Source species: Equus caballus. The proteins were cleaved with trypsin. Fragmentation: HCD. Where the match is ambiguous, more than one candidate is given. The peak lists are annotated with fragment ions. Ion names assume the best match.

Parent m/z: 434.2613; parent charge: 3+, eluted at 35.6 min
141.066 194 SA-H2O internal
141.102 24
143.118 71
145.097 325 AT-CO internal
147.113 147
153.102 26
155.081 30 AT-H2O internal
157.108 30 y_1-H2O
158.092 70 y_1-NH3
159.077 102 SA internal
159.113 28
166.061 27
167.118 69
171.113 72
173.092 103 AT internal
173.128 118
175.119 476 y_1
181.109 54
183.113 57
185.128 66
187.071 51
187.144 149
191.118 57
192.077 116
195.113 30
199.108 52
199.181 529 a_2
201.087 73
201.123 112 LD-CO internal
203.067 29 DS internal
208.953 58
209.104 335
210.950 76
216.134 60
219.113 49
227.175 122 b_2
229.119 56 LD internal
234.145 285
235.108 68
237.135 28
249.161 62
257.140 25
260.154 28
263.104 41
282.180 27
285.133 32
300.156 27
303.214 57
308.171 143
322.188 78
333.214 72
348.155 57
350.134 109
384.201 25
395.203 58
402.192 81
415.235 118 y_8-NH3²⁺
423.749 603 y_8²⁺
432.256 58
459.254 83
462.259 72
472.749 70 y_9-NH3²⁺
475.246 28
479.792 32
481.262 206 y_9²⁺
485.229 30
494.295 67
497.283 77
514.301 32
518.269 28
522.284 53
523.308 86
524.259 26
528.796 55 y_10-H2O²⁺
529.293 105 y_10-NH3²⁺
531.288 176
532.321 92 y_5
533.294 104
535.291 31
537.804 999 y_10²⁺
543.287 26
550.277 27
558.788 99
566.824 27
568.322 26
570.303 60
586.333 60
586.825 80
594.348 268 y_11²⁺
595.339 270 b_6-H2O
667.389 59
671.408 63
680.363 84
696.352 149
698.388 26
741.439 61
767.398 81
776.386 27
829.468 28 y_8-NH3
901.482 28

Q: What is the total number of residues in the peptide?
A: Number of residues: 12.

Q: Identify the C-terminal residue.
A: The residue is arginine (R).

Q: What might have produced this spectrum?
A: LILDSARATKGR, very likely, 95%
Apparently also in the isolation window: ADFAEVSK (2+), giving 147.11 y_1; 187.07 b_2; 234.15 y_2; 333.21 y_3; 462.26 y_4; 533.29 y_5; 680.36 y_6